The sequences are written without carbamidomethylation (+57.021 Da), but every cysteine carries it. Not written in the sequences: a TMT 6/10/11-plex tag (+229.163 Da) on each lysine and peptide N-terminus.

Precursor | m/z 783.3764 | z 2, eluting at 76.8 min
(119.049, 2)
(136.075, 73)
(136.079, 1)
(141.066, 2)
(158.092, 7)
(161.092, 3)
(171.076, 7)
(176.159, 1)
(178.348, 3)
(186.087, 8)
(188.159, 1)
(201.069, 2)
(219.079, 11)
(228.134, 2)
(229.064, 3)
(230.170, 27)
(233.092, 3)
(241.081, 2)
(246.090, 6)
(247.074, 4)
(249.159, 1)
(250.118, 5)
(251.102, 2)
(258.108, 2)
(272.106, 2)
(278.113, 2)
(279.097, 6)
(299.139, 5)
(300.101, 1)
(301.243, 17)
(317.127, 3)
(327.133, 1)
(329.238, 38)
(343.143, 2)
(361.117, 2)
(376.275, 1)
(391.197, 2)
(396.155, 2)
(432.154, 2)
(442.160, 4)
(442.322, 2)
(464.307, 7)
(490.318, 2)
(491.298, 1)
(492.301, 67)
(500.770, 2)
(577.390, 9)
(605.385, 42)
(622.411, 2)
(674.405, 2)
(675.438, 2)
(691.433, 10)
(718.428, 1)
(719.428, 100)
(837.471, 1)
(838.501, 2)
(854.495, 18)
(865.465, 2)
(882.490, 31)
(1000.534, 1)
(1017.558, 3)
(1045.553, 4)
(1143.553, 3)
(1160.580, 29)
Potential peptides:
1) VYINYYDMNAA	0.99
Mods: only the fixed ones
Formula: C69[13C]4H105N14[15N]O21S
Theoretical neutral mass: 1564.7435 Da
Bond coverage: 8 of 10
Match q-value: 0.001
Residues whose order the peaks leave open: M8-N9
Annotation: 719.428 b4, 136.075 Y immonium, 492.301 b2, 605.385 b3, 329.238 b1, 882.490 b5, 1160.580 b7, 230.170 cleaved tag, 854.495 a5, 301.243 a1, 219.079 internal DM-CO, 691.433 a4, 577.390 a3, 186.087 internal NA, 464.307 a2, 158.092 internal NA-CO, 279.097 internal YD, 246.090 internal MN, 250.118 internal NY-CO, 299.139 internal YY-CO, 1045.553 b6, 247.074 internal DM, 442.160 internal YYD, 1143.553 b7-NH3, 161.092 y2, 317.127 internal MNA, 1017.558 a6, 391.197 internal YIN, 251.102 internal YD-CO, 361.117 internal DMN, 432.154 internal DMNA, 258.108 y3-NH3, 278.113 internal NY, 865.465 b5-NH3, 228.134 internal IN, 327.133 internal YY

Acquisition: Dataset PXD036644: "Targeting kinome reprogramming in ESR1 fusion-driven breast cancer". Species listed for the study: Homo sapiens and Mus musculus. The study profiles proteome, phosphoproteome and enriched kinome of estrogen receptor-positive breast cancer patient-derived xenograft tumors, including ESR1 fusion-driven models, to find kinase reprogramming that could be targeted. Tumors were compared in multiplexed TMT experiments with deep fractionation and by targeted kinobead assays. The sample: material: patient-derived xenograft tumor; clinical group: ER-positive breast cancer; fraction: 04. For digestion, trypsin was used. The mass spectrometer used was LTQ Orbitrap, with HCD as the fragmentation method.